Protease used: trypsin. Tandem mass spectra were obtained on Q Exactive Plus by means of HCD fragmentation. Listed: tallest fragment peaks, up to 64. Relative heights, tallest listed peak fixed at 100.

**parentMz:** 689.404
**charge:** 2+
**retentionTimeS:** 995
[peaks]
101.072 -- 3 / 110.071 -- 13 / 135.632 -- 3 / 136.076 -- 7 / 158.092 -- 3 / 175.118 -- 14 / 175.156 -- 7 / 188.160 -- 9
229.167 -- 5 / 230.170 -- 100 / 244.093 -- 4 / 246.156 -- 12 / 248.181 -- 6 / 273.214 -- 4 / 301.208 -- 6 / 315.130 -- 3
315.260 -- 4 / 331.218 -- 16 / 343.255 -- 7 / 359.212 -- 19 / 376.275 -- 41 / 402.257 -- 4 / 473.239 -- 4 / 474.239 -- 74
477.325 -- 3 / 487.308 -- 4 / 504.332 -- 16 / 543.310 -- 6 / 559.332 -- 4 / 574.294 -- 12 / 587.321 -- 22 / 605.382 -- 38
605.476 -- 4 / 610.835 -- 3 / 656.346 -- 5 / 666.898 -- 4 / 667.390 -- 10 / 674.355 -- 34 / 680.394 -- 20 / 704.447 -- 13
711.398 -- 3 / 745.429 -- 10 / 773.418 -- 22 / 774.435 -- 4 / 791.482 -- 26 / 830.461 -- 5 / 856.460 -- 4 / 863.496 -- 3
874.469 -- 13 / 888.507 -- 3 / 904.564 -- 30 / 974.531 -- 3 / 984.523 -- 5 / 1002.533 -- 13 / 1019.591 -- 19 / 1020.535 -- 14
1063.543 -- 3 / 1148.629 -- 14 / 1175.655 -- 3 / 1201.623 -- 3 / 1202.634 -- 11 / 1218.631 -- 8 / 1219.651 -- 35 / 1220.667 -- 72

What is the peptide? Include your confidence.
{"(+229.16)-EDLSVTQK(+229.16)": 0.99}

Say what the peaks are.
Imm-Q 101.072; whole tag 230.170; a1 331.218; b1 359.212; y1 376.275; b2 474.239; y2-NH3 487.308; y2 504.332; a3 559.332; b3 587.321; y3 605.382; b4-H2O 656.346; b4 674.355; precursor-H2O²⁺ 680.394; y4 704.447; a5 745.429; b5 773.418; y5 791.482; b6-H2O 856.460; b6 874.469; y6 904.564; a7 974.531; b7-H2O 984.523; b7 1002.533; y7 1019.591